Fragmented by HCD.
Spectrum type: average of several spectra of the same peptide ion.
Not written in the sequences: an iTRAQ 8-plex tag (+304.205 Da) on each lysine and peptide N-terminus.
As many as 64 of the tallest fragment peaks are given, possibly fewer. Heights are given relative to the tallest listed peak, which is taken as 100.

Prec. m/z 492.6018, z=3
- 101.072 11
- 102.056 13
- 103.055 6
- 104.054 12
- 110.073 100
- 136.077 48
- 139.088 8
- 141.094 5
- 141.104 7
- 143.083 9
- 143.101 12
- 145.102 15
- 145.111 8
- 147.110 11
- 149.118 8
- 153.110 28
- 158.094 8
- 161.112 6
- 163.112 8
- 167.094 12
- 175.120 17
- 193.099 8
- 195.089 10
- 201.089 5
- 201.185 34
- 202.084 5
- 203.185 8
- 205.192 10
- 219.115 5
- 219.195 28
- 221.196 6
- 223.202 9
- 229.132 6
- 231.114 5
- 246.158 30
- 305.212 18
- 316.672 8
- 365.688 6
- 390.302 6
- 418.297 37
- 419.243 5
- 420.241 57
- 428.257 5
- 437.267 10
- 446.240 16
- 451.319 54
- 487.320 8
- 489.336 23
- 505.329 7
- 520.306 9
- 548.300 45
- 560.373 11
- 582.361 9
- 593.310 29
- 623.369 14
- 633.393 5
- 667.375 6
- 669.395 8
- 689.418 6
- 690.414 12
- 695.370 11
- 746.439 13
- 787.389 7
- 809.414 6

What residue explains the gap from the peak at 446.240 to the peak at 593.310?
Observed 147.070, residue mass 147.068, matched to phenylalanine (F).

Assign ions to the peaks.
y1 +R at 175.120; y2 +A at 246.158; y4 +AE at 446.240; y5 +F at 593.310; y6²⁺ +H at 365.688; y7 +G at 787.389; b1 +L at 418.297; b2 +A at 489.336; b3 +A at 560.373; b4 +E at 689.418; b5 +G at 746.439; y1-NH3 at 158.094; y2-NH3 at 229.132; a1 at 390.302; immonium E at 102.056; immonium H at 110.073; whole tag at 305.212

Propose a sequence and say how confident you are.
LAAEGHFAEAR, 99%

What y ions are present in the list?
y1, y2, y4, y5, y6 and y7.

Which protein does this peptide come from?
4-hydroxy-tetrahydrodipicolinate synthase (dapA, P0A6L2), residues 220 to 230.

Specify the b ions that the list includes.
b1, b2, b3, b4 and b5.